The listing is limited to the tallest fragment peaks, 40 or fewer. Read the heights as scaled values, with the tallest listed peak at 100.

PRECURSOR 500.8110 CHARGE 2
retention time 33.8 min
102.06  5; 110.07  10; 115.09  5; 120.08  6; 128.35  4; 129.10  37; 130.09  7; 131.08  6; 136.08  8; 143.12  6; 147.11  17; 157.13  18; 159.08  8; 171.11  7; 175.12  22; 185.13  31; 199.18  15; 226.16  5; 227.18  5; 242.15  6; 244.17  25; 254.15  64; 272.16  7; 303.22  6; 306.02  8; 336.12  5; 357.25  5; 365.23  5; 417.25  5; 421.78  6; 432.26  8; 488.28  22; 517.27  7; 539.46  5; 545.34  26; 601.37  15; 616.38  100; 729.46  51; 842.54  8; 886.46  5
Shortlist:
1. GTLLALERK	0.99
Formula: C44H81N13O13; Calculated mass: 999.6077 Da; Precursor mass error: -0.2 ppm; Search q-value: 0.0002; From protein: Thrombospondin-1 (THBS1, P07996); Order not fixed by the main ion series: G1-T2
Marked peaks: 147.11 (y1), 303.22 (y2), 432.26 (y3), 545.34 (y4), 616.38 (y5), 729.46 (y6), 365.23 (y6++), 842.54 (y7), 421.78 (y7++), 159.08 (b2), 272.16 (b3), 129.10 (y1-H2O), 130.09 (y1-NH3), 254.15 (b3-H2O), 131.08 (a2), 244.17 (a3), 157.13 (int LA-CO), 185.13 (int LA), 199.18 (int LL-CO), 227.18 (int LL), 102.06 (immonium E)

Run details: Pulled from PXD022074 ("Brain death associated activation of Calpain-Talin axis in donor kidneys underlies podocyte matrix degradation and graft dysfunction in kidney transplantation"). The sample was obtained from Homo sapiens. Sample conditions: run type: fraction series; material: kidney cortex biopsy, pooled; fraction: gel slice 17. Digestion: trypsin. Source instrument: Q Exactive HF.